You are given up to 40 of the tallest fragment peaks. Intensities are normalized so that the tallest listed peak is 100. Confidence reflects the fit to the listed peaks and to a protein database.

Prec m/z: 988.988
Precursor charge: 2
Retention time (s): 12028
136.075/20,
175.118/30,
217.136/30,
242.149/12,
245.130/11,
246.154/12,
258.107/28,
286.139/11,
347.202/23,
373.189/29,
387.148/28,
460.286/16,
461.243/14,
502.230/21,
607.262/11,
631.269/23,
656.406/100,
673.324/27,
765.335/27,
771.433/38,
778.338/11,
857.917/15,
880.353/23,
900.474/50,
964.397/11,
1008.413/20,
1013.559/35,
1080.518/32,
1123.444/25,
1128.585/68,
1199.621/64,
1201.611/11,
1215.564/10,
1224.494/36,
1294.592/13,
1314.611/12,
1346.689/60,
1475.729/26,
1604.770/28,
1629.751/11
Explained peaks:
y_1 175.118
y_2 246.154
y_3 347.202
y_4 460.286
y_6 656.406
y_7 771.433
y_8 900.474
y_9 1013.559
y_10 1128.585
y_11 1199.621
y_12 1346.689
y_13 1475.729
y_14 1604.770
b_2 245.130
b_3 373.189
b_4 502.230
b_5 631.269
b_6 778.338
b_8 964.397
y_15-H2O++ 857.917
a_2 217.136
int(IQ) 242.149
int(QE) 258.107
int(QEE) 387.148
Proposed sequence: MIQEEFADLEDPVLTAR (secure)
Intensity explained: 72%; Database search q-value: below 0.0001; Stretches of unproven order: M1-I2, P12-V13

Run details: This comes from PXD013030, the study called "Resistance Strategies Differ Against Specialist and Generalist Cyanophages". Sample conditions: organism: Synechococcus; treatment: cyanophage infection. Protease used: trypsin. Instrument = Q Exactive; fragmentation = HCD.